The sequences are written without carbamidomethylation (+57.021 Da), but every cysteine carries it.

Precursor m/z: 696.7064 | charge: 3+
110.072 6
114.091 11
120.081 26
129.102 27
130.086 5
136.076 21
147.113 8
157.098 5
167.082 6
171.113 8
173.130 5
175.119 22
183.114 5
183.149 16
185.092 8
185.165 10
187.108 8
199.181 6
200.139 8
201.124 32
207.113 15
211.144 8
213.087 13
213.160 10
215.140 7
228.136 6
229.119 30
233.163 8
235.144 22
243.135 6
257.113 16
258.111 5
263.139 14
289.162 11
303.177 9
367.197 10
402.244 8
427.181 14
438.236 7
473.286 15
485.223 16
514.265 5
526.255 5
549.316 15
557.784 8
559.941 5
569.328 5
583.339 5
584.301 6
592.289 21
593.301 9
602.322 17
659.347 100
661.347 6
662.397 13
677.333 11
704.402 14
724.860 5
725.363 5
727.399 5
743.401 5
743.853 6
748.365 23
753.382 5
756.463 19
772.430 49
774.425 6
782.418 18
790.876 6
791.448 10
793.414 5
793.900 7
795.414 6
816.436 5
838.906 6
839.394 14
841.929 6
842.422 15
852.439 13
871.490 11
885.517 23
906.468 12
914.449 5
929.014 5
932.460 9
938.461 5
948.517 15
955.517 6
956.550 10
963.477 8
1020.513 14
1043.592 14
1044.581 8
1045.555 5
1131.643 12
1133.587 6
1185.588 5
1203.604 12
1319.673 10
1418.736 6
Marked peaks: -
Leading candidate: none found

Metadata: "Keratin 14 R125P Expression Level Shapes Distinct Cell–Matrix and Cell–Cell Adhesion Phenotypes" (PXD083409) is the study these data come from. The sample material stems from Homo sapiens. The peptides come from proteins digested with trypsin. MS used: Q Exactive HF.